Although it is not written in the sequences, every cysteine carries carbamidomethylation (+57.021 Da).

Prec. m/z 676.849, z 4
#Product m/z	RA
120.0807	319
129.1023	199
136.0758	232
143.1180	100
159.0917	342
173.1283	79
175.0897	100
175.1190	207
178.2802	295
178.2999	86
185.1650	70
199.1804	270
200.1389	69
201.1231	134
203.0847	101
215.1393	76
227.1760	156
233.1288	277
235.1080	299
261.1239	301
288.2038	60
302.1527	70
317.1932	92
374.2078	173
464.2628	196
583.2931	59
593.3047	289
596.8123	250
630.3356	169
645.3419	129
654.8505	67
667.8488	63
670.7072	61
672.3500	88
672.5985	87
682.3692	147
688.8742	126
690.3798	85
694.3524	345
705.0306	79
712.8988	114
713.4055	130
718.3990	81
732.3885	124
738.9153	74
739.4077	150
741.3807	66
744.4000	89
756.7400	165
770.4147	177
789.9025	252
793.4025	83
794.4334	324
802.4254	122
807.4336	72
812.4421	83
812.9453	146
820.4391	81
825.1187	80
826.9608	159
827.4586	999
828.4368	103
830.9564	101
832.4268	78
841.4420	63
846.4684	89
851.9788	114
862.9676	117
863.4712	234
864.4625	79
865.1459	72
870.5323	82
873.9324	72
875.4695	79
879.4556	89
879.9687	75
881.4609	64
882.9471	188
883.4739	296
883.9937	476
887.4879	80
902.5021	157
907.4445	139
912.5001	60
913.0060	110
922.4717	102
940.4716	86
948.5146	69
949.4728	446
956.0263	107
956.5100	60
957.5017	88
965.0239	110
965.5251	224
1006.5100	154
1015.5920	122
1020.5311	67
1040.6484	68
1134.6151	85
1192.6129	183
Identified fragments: 175.1190 (y1) | 317.1932 (y3) | 464.2628 (y4) | 593.3047 (y5) | 694.3524 (y6) | 807.4336 (y7) | 922.4717 (y8) | 956.5100 (y18(2+)) | 630.3356 (b6) | 793.4025 (b7) | 907.4445 (b9) | 1020.5311 (b10) | 688.8742 (b13(2+)) | 841.4420 (b16(2+)) | 949.4728 (b18(2+)) | 832.4268 (b16-H2O(2+)) | 882.9471 (b17-H2O(2+)) | 940.4716 (b18-H2O(2+)) | 879.4556 (a9) | 672.3500 (parent-H2O(4+)) | 672.5985 (parent-NH3(4+)) | 302.1527 (int. PFG) | 120.0807 (imm F) | 136.0758 (imm Y)
Rank 1: RTPFGAYGGLLKDFSATDLTEFAAR [99%]
Modified residues: none; Chemical formula: C123H186N32O37; Theoretical neutral mass: 2703.3657 Da; Measured neutral mass: 2703.367 Da; Residues the ladder does not order: R1-A6, L11-D13, F14-A16

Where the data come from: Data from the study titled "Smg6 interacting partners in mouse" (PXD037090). Sample from Mus musculus. Experimental condition: material: chromatoid body from testis; genotype: control (Smg6 floxed, Ngn3-Cre negative); extract: DDX4 immunoprecipitation (chromatoid body isolation). enzyme=trypsin. Spectra were recorded on LTQ Orbitrap Elite using HCD fragmentation.